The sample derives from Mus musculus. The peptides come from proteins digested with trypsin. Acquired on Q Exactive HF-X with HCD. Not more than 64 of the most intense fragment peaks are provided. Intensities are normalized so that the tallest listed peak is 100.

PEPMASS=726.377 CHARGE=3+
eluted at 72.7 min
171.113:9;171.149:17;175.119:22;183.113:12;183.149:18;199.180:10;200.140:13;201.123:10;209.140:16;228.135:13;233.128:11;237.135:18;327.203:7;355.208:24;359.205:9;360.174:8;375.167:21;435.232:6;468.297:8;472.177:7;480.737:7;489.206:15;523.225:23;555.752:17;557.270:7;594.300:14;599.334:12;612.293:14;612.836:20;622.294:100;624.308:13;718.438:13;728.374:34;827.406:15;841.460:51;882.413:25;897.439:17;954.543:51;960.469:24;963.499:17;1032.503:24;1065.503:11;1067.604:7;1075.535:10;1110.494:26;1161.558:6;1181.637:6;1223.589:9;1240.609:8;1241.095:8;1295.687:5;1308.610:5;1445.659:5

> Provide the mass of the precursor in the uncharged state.
Taking the proton mass 1.00728 off the m/z and then multiplying by 3 gives 2176.109 Da.

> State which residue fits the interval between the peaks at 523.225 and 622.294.
The interval measures 99.069 and matches valine (V), residue mass 99.068.

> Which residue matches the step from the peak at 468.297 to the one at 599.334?
That is a gap of 131.037, so it matches methionine (M) (residue mass 131.040).

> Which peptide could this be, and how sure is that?
1. HVNGDVPYNNLLIEMLHAK (confidence 0.99)

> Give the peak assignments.
200.140 y_2-H2O; 201.123 y_2-NH3; 209.140 a_2; 228.135 internal NL; 237.135 b_2; 355.208 y_3; 360.174 b_7++; 375.167 internal PYN; 468.297 y_4; 489.206 internal PYNN; 523.225 b_5; 555.752 b_10++; 594.300 a_6; 599.334 y_5; 612.293 b_11++; 622.294 b_6; 728.374 y_6; 841.460 y_7; 882.413 b_8; 954.543 y_8; 1110.494 b_10; 1223.589 b_11

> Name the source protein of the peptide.
Nuclear receptor subfamily 5 group A member 2 (Nr5a2, P45448), residues 540 to 558.

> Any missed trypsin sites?
No, none.